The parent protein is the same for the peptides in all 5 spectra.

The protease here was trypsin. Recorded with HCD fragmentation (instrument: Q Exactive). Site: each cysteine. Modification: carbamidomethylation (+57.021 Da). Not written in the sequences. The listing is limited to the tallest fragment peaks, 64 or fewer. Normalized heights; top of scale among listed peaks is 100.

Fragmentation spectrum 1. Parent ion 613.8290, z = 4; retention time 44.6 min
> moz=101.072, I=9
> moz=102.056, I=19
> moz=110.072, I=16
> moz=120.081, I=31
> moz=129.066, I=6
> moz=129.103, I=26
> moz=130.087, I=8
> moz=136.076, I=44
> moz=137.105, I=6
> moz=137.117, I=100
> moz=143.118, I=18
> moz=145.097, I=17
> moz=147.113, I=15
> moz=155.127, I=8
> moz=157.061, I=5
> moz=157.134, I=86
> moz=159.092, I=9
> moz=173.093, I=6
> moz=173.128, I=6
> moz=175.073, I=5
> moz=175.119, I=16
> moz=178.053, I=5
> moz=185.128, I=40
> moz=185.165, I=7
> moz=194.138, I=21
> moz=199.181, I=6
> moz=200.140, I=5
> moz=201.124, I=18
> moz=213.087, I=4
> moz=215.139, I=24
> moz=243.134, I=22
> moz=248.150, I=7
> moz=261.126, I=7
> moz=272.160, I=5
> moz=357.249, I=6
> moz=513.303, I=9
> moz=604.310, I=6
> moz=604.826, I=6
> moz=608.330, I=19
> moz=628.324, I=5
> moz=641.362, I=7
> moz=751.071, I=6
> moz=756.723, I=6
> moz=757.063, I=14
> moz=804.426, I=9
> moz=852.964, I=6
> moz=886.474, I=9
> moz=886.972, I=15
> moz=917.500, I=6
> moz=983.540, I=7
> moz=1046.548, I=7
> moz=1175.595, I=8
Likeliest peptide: ALSSEGK[+8.0142]PYVTK[+8.0142]EELYQNLTR[+10.0083]
P(correct): 0.99
Identified fragments:
> moz=101.072, I=9, ann=imm Q
> moz=102.056, I=19, ann=imm E
> moz=110.072, I=16, ann=unassigned
> moz=120.081, I=31, ann=unassigned
> moz=129.066, I=6, ann=unassigned
> moz=129.103, I=26, ann=unassigned
> moz=130.087, I=8, ann=unassigned
> moz=136.076, I=44, ann=imm Y
> moz=137.105, I=6, ann=unassigned
> moz=137.117, I=100, ann=unassigned
> moz=143.118, I=18, ann=unassigned
> moz=145.097, I=17, ann=unassigned
> moz=147.113, I=15, ann=unassigned
> moz=155.127, I=8, ann=unassigned
> moz=157.061, I=5, ann=unassigned
> moz=157.134, I=86, ann=a2
> moz=159.092, I=9, ann=unassigned
> moz=173.093, I=6, ann=unassigned
> moz=173.128, I=6, ann=unassigned
> moz=175.073, I=5, ann=unassigned
> moz=175.119, I=16, ann=unassigned
> moz=178.053, I=5, ann=unassigned
> moz=185.128, I=40, ann=b2
> moz=185.165, I=7, ann=unassigned
> moz=194.138, I=21, ann=unassigned
> moz=199.181, I=6, ann=unassigned
> moz=200.140, I=5, ann=unassigned
> moz=201.124, I=18, ann=unassigned
> moz=213.087, I=4, ann=unassigned
> moz=215.139, I=24, ann=unassigned
> moz=243.134, I=22, ann=unassigned
> moz=248.150, I=7, ann=y4-H2O²⁺
> moz=261.126, I=7, ann=unassigned
> moz=272.160, I=5, ann=b3
> moz=357.249, I=6, ann=unassigned
> moz=513.303, I=9, ann=y4
> moz=604.310, I=6, ann=unassigned
> moz=604.826, I=6, ann=unassigned
> moz=608.330, I=19, ann=unassigned
> moz=628.324, I=5, ann=unassigned
> moz=641.362, I=7, ann=y5
> moz=751.071, I=6, ann=unassigned
> moz=756.723, I=6, ann=b20³⁺
> moz=757.063, I=14, ann=b20³⁺+i
> moz=804.426, I=9, ann=y6
> moz=852.964, I=6, ann=unassigned
> moz=886.474, I=9, ann=y14²⁺
> moz=886.972, I=15, ann=y14²⁺+i
> moz=917.500, I=6, ann=y7
> moz=983.540, I=7, ann=unassigned
> moz=1046.548, I=7, ann=y8
> moz=1175.595, I=8, ann=y9

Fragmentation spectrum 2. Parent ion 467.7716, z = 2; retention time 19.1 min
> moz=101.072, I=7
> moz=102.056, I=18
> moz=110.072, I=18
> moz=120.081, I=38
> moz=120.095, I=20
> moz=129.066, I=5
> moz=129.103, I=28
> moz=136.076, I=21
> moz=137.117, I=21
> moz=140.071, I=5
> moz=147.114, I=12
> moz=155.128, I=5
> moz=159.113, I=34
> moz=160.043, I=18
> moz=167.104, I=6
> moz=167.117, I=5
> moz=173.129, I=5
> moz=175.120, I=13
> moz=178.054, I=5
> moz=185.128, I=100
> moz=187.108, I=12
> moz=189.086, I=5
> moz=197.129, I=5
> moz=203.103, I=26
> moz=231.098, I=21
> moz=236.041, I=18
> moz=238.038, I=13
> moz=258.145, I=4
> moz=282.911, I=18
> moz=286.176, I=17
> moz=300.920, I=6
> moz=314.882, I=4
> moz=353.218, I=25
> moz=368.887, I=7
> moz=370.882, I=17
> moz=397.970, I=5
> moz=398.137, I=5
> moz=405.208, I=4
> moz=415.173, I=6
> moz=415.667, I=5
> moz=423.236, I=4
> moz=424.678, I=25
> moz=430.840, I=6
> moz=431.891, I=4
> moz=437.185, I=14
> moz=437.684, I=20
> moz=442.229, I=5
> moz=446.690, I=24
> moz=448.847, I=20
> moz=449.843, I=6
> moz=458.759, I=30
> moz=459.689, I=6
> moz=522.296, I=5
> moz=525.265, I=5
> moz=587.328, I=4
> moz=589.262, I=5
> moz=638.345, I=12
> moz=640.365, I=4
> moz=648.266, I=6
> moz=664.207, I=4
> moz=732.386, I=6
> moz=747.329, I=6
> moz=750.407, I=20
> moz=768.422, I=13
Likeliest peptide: R[+10.0083]QQVLDR[+10.0083]
P(correct): 0.99
Identified fragments:
> moz=101.072, I=7, ann=imm Q
> moz=102.056, I=18, ann=unassigned
> moz=110.072, I=18, ann=unassigned
> moz=120.081, I=38, ann=unassigned
> moz=120.095, I=20, ann=unassigned
> moz=129.066, I=5, ann=unassigned
> moz=129.103, I=28, ann=unassigned
> moz=136.076, I=21, ann=unassigned
> moz=137.117, I=21, ann=unassigned
> moz=140.071, I=5, ann=unassigned
> moz=147.114, I=12, ann=unassigned
> moz=155.128, I=5, ann=unassigned
> moz=159.113, I=34, ann=unassigned
> moz=160.043, I=18, ann=unassigned
> moz=167.104, I=6, ann=unassigned
> moz=167.117, I=5, ann=y1-H2O
> moz=173.129, I=5, ann=unassigned
> moz=175.120, I=13, ann=unassigned
> moz=178.054, I=5, ann=unassigned
> moz=185.128, I=100, ann=y1
> moz=187.108, I=12, ann=unassigned
> moz=189.086, I=5, ann=unassigned
> moz=197.129, I=5, ann=unassigned
> moz=203.103, I=26, ann=unassigned
> moz=231.098, I=21, ann=unassigned
> moz=236.041, I=18, ann=unassigned
> moz=238.038, I=13, ann=unassigned
> moz=258.145, I=4, ann=unassigned
> moz=282.911, I=18, ann=unassigned
> moz=286.176, I=17, ann=unassigned
> moz=300.920, I=6, ann=unassigned
> moz=314.882, I=4, ann=unassigned
> moz=353.218, I=25, ann=unassigned
> moz=368.887, I=7, ann=unassigned
> moz=370.882, I=17, ann=unassigned
> moz=397.970, I=5, ann=unassigned
> moz=398.137, I=5, ann=unassigned
> moz=405.208, I=4, ann=unassigned
> moz=415.173, I=6, ann=unassigned
> moz=415.667, I=5, ann=unassigned
> moz=423.236, I=4, ann=b3
> moz=424.678, I=25, ann=unassigned
> moz=430.840, I=6, ann=unassigned
> moz=431.891, I=4, ann=unassigned
> moz=437.185, I=14, ann=unassigned
> moz=437.684, I=20, ann=unassigned
> moz=442.229, I=5, ann=unassigned
> moz=446.690, I=24, ann=unassigned
> moz=448.847, I=20, ann=unassigned
> moz=449.843, I=6, ann=unassigned
> moz=458.759, I=30, ann=precursor-H2O²⁺
> moz=459.689, I=6, ann=unassigned
> moz=522.296, I=5, ann=b4
> moz=525.265, I=5, ann=unassigned
> moz=587.328, I=4, ann=unassigned
> moz=589.262, I=5, ann=unassigned
> moz=638.345, I=12, ann=unassigned
> moz=640.365, I=4, ann=y5
> moz=648.266, I=6, ann=unassigned
> moz=664.207, I=4, ann=unassigned
> moz=732.386, I=6, ann=unassigned
> moz=747.329, I=6, ann=unassigned
> moz=750.407, I=20, ann=b6
> moz=768.422, I=13, ann=y6

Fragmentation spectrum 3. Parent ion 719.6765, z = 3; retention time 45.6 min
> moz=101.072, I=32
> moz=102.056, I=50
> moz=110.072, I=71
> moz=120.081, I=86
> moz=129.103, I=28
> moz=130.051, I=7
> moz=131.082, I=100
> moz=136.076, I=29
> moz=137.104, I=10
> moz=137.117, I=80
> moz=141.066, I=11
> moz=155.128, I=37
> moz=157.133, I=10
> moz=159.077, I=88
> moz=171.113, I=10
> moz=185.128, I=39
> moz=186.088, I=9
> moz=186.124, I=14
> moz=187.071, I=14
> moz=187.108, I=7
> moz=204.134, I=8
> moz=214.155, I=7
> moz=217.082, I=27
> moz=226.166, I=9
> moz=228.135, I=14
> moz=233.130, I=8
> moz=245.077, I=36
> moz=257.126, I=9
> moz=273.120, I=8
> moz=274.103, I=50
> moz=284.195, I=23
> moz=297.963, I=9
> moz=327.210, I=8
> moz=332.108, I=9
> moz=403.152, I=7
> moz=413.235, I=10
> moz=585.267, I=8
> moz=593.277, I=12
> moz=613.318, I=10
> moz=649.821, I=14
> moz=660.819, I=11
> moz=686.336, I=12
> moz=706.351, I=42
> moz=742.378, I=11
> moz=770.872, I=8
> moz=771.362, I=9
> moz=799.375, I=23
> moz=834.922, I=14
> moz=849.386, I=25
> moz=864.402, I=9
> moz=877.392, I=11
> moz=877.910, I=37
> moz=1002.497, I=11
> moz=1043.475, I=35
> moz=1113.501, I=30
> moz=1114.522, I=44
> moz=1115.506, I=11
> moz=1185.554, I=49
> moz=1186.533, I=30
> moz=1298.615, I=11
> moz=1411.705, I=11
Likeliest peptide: SADESGQALLAAGHYASDEVR[+10.0083]
P(correct): 0.99
Identified fragments:
> moz=101.072, I=32, ann=imm Q
> moz=102.056, I=50, ann=imm E
> moz=110.072, I=71, ann=imm H
> moz=120.081, I=86, ann=unassigned
> moz=129.103, I=28, ann=unassigned
> moz=130.051, I=7, ann=unassigned
> moz=131.082, I=100, ann=a2
> moz=136.076, I=29, ann=imm Y
> moz=137.104, I=10, ann=unassigned
> moz=137.117, I=80, ann=unassigned
> moz=141.066, I=11, ann=b2-H2O
> moz=155.128, I=37, ann=unassigned
> moz=157.133, I=10, ann=unassigned
> moz=159.077, I=88, ann=b2
> moz=171.113, I=10, ann=unassigned
> moz=185.128, I=39, ann=y1
> moz=186.088, I=9, ann=internal GQ
> moz=186.124, I=14, ann=unassigned
> moz=187.071, I=14, ann=internal AD
> moz=187.108, I=7, ann=unassigned
> moz=204.134, I=8, ann=unassigned
> moz=214.155, I=7, ann=unassigned
> moz=217.082, I=27, ann=internal ES
> moz=226.166, I=9, ann=unassigned
> moz=228.135, I=14, ann=unassigned
> moz=233.130, I=8, ann=unassigned
> moz=245.077, I=36, ann=internal DE
> moz=257.126, I=9, ann=internal GQA
> moz=273.120, I=8, ann=internal SGQ
> moz=274.103, I=50, ann=b3
> moz=284.195, I=23, ann=y2
> moz=297.963, I=9, ann=unassigned
> moz=327.210, I=8, ann=unassigned
> moz=332.108, I=9, ann=internal DES
> moz=403.152, I=7, ann=b4
> moz=413.235, I=10, ann=y3
> moz=585.267, I=8, ann=unassigned
> moz=593.277, I=12, ann=y11²⁺
> moz=613.318, I=10, ann=unassigned
> moz=649.821, I=14, ann=y12²⁺
> moz=660.819, I=11, ann=unassigned
> moz=686.336, I=12, ann=y6
> moz=706.351, I=42, ann=y13²⁺
> moz=742.378, I=11, ann=unassigned
> moz=770.872, I=8, ann=unassigned
> moz=771.362, I=9, ann=unassigned
> moz=799.375, I=23, ann=unassigned
> moz=834.922, I=14, ann=unassigned
> moz=849.386, I=25, ann=y7
> moz=864.402, I=9, ann=unassigned
> moz=877.392, I=11, ann=unassigned
> moz=877.910, I=37, ann=unassigned
> moz=1002.497, I=11, ann=unassigned
> moz=1043.475, I=35, ann=y9
> moz=1113.501, I=30, ann=unassigned
> moz=1114.522, I=44, ann=b12
> moz=1115.506, I=11, ann=unassigned
> moz=1185.554, I=49, ann=y11
> moz=1186.533, I=30, ann=unassigned
> moz=1298.615, I=11, ann=y12
> moz=1411.705, I=11, ann=y13

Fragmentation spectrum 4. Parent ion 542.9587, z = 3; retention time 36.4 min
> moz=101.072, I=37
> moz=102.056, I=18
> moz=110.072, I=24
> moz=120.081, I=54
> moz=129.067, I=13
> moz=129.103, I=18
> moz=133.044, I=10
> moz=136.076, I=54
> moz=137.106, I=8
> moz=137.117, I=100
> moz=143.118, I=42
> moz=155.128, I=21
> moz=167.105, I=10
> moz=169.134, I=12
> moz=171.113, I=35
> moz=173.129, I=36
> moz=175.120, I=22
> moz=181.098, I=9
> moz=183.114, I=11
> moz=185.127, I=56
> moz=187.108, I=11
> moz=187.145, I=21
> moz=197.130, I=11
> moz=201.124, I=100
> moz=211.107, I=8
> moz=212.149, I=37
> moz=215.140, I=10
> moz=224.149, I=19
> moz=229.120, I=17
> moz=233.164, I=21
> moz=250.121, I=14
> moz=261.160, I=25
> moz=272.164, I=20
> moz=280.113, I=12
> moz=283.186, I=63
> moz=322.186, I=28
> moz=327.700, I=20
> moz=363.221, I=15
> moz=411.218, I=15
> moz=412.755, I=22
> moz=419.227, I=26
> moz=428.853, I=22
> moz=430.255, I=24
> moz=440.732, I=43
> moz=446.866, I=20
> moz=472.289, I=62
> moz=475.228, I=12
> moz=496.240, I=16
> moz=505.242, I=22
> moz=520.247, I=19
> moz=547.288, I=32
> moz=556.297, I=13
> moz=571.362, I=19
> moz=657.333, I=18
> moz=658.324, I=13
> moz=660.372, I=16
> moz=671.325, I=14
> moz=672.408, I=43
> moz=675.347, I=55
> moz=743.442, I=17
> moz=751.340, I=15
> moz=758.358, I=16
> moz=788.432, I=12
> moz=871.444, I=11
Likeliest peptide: SK[+8.0142]LGESQTLQQFSR[+10.0083]
P(correct): 0.99
Identified fragments:
> moz=101.072, I=37, ann=imm Q
> moz=102.056, I=18, ann=imm E
> moz=110.072, I=24, ann=unassigned
> moz=120.081, I=54, ann=imm F
> moz=129.067, I=13, ann=unassigned
> moz=129.103, I=18, ann=unassigned
> moz=133.044, I=10, ann=unassigned
> moz=136.076, I=54, ann=unassigned
> moz=137.106, I=8, ann=unassigned
> moz=137.117, I=100, ann=unassigned
> moz=143.118, I=42, ann=unassigned
> moz=155.128, I=21, ann=unassigned
> moz=167.105, I=10, ann=unassigned
> moz=169.134, I=12, ann=unassigned
> moz=171.113, I=35, ann=unassigned
> moz=173.129, I=36, ann=unassigned
> moz=175.120, I=22, ann=unassigned
> moz=181.098, I=9, ann=unassigned
> moz=183.114, I=11, ann=unassigned
> moz=185.127, I=56, ann=y1
> moz=187.108, I=11, ann=unassigned
> moz=187.145, I=21, ann=unassigned
> moz=197.130, I=11, ann=unassigned
> moz=201.124, I=100, ann=unassigned
> moz=211.107, I=8, ann=unassigned
> moz=212.149, I=37, ann=unassigned
> moz=215.140, I=10, ann=unassigned
> moz=224.149, I=19, ann=b2
> moz=229.120, I=17, ann=unassigned
> moz=233.164, I=21, ann=unassigned
> moz=250.121, I=14, ann=unassigned
> moz=261.160, I=25, ann=unassigned
> moz=272.164, I=20, ann=y2
> moz=280.113, I=12, ann=unassigned
> moz=283.186, I=63, ann=unassigned
> moz=322.186, I=28, ann=unassigned
> moz=327.700, I=20, ann=unassigned
> moz=363.221, I=15, ann=unassigned
> moz=411.218, I=15, ann=b8-H2O²⁺
> moz=412.755, I=22, ann=unassigned
> moz=419.227, I=26, ann=y3
> moz=428.853, I=22, ann=unassigned
> moz=430.255, I=24, ann=unassigned
> moz=440.732, I=43, ann=unassigned
> moz=446.866, I=20, ann=unassigned
> moz=472.289, I=62, ann=unassigned
> moz=475.228, I=12, ann=unassigned
> moz=496.240, I=16, ann=unassigned
> moz=505.242, I=22, ann=unassigned
> moz=520.247, I=19, ann=unassigned
> moz=547.288, I=32, ann=y4
> moz=556.297, I=13, ann=unassigned
> moz=571.362, I=19, ann=unassigned
> moz=657.333, I=18, ann=y5-H2O
> moz=658.324, I=13, ann=y5-NH3
> moz=660.372, I=16, ann=unassigned
> moz=671.325, I=14, ann=unassigned
> moz=672.408, I=43, ann=unassigned
> moz=675.347, I=55, ann=y5
> moz=743.442, I=17, ann=unassigned
> moz=751.340, I=15, ann=unassigned
> moz=758.358, I=16, ann=unassigned
> moz=788.432, I=12, ann=y6
> moz=871.444, I=11, ann=unassigned

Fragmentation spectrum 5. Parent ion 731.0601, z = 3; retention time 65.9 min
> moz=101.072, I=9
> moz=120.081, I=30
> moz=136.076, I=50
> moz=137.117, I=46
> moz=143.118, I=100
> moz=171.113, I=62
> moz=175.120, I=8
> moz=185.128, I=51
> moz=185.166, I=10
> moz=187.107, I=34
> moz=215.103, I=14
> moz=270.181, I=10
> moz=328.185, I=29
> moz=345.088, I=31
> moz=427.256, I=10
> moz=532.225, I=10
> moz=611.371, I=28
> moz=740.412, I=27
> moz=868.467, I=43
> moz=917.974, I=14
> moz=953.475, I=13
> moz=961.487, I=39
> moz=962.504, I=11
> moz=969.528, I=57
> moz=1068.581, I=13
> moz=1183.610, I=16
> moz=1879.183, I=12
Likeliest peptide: GLVSSDELAK[+8.0142]DVTGAEALLER[+10.0083]
P(correct): 0.99
Identified fragments:
> moz=101.072, I=9, ann=unassigned
> moz=120.081, I=30, ann=unassigned
> moz=136.076, I=50, ann=unassigned
> moz=137.117, I=46, ann=unassigned
> moz=143.118, I=100, ann=a2
> moz=171.113, I=62, ann=b2
> moz=175.120, I=8, ann=unassigned
> moz=185.128, I=51, ann=y1
> moz=185.166, I=10, ann=unassigned
> moz=187.107, I=34, ann=internal VS
> moz=215.103, I=14, ann=internal DV
> moz=270.181, I=10, ann=b3
> moz=328.185, I=29, ann=unassigned
> moz=345.088, I=31, ann=unassigned
> moz=427.256, I=10, ann=y3
> moz=532.225, I=10, ann=unassigned
> moz=611.371, I=28, ann=y5
> moz=740.412, I=27, ann=y6
> moz=868.467, I=43, ann=y8
> moz=917.974, I=14, ann=y17²⁺
> moz=953.475, I=13, ann=unassigned
> moz=961.487, I=39, ann=y18²⁺
> moz=962.504, I=11, ann=unassigned
> moz=969.528, I=57, ann=y9
> moz=1068.581, I=13, ann=y10
> moz=1183.610, I=16, ann=y11
> moz=1879.183, I=12, ann=unassigned

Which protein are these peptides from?
Spectrin alpha chain, non-erythrocytic 1 (SPTAN1, Q13813, Homo sapiens).